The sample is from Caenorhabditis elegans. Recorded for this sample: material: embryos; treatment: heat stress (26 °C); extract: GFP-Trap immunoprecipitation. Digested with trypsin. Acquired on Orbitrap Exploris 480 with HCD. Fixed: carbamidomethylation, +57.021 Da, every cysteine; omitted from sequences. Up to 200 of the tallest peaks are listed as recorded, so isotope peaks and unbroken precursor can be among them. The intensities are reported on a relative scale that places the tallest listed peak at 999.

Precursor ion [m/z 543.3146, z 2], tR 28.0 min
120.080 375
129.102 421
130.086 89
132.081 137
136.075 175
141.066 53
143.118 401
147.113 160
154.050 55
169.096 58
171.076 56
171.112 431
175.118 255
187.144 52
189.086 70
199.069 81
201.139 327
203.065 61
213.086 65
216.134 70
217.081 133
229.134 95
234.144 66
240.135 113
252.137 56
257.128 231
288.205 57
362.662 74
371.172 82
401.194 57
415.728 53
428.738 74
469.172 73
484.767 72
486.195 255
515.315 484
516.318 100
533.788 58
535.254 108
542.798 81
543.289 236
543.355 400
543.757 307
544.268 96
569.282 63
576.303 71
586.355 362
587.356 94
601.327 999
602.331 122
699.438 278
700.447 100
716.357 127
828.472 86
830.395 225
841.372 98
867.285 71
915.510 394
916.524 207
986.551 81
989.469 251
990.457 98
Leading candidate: VASEIAPALSK (0.99)
Explained intensity: 36% | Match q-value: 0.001 | Taxon: Caenorhabditis elegans
Interpreted peaks: 129.102 y1-H2O, 130.086 y1-NH3, 143.118 a2, 147.113 y1, 171.112 b2, 216.134 y2-H2O, 234.144 y2, 240.135 b3-H2O, 484.767 y10-H2O++, 515.315 y5, 516.318 y5 isotope, 586.355 y6, 587.356 y6 isotope, 699.438 y7, 700.447 y7 isotope, 828.472 y8, 915.510 y9, 986.551 y10